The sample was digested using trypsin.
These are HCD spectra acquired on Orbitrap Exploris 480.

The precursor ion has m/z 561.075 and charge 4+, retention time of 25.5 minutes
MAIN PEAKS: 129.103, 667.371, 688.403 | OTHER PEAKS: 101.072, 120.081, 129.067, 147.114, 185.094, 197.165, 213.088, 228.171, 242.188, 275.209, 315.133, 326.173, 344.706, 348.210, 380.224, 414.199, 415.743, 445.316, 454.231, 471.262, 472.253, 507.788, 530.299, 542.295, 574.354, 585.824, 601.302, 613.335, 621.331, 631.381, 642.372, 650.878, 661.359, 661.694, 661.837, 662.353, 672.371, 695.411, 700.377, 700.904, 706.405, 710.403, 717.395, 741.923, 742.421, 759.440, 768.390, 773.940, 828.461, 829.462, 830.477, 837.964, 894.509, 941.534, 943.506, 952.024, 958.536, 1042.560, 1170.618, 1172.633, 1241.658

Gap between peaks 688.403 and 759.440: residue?
Here the gap is 71.037, a match for alanine (A) with its residue mass of 71.037.

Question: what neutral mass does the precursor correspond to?
2240.271 Da. Working: subtract the proton mass 1.00728 from the m/z, then multiply by 4.

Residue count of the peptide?
Its length is 21 residues.

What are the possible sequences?
1. IKPDLQFVKDVQAAGGEAVKK (confidence 0.99)

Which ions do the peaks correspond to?
m/z 147.11: y1
m/z 275.21: y2
m/z 445.32: y4
m/z 574.35: y5
m/z 631.38: y6
m/z 688.40: y7
m/z 344.71: y7++
m/z 759.44: y8
m/z 380.22: y8++
m/z 830.48: y9
m/z 415.74: y9++
m/z 958.54: y10
m/z 1172.63: y12
m/z 773.94: y15++
m/z 837.96: y16++
m/z 894.51: y17++
m/z 952.02: y18++
m/z 667.37: y19+++
m/z 242.19: b2
m/z 695.41: b6
m/z 348.21: b6++
m/z 642.37: b11++
m/z 706.41: b12++
m/z 741.92: b13++
m/z 129.10: y1-H2O
m/z 742.42: y8-NH3
m/z 471.26: y10-NH3++
m/z 829.46: y16-NH3++
m/z 943.51: y18-NH3++
m/z 129.07: AG internal
m/z 185.09: PD-CO internal
m/z 213.09: PD internal
m/z 228.17: VK internal
m/z 315.13: AGGE internal
m/z 326.17: PDL internal
m/z 414.20: DVQA internal
m/z 454.23: PDLQ internal
m/z 601.30: PDLQF internal
m/z 101.07: imm(Q)
m/z 120.08: imm(F)

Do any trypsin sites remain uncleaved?
After K9 and K20; 2 in total.

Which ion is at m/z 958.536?
Peak m/z 958.536 -> y10: the last 10 residues (QAAGGEAVKK), charge 1+.